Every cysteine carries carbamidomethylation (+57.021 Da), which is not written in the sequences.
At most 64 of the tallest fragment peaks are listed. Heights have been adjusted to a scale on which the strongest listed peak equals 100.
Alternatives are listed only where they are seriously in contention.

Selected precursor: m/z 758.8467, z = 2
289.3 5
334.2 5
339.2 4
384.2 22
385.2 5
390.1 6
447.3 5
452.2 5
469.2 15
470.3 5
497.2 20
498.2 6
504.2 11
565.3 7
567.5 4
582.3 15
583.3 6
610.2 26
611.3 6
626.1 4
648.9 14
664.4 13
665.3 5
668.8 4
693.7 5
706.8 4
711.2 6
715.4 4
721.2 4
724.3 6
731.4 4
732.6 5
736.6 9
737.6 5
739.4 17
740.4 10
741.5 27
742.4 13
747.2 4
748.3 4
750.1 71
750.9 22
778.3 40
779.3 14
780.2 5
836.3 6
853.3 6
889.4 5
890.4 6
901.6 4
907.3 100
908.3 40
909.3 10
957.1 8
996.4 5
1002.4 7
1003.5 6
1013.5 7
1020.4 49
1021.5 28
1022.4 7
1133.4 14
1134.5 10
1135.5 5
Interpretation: YGYLIENCNTNR
Match confidence: 99%
Chemical formula: C64H97N19O22S | Share of listed intensity explained: 74% | Order not shown by the fragments: Y1-G2, N11-R12
Peak labels:
289.3 5 y2
334.2 5 none
339.2 4 none
384.2 22 b3
385.2 5 b3 isotope
390.1 6 y3
447.3 5 none
452.2 5 none
469.2 15 a4
470.3 5 none
497.2 20 b4
498.2 6 b4 isotope
504.2 11 y4
565.3 7 none
567.5 4 none
582.3 15 a5
583.3 6 none
610.2 26 b5
611.3 6 b5 isotope
626.1 4 none
648.9 14 y10++
664.4 13 y5
665.3 5 y5 isotope
668.8 4 none
693.7 5 none
706.8 4 none
711.2 6 none
715.4 4 none
721.2 4 b6-H2O
724.3 6 none
731.4 4 none
732.6 5 none
736.6 9 none
737.6 5 none
739.4 17 b6
740.4 10 b6 isotope
741.5 27 none
742.4 13 none
747.2 4 none
748.3 4 none
750.1 71 precursor-H2O++
750.9 22 none
778.3 40 y6
779.3 14 y6 isotope
780.2 5 none
836.3 6 b7-NH3
853.3 6 b7
889.4 5 y7-H2O
890.4 6 none
901.6 4 none
907.3 100 y7
908.3 40 y7 isotope
909.3 10 none
957.1 8 none
996.4 5 b8-NH3
1002.4 7 y8-H2O
1003.5 6 none
1013.5 7 b8
1020.4 49 y8
1021.5 28 y8 isotope
1022.4 7 none
1133.4 14 y9
1134.5 10 y9 isotope
1135.5 5 none

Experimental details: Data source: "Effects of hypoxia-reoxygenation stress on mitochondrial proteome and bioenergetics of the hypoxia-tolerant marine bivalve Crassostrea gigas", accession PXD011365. In terms of species, the sample is from Magallana gigas. The peptides result from digestion with trypsin. Fragment m/z values are accurate only to about 0.5.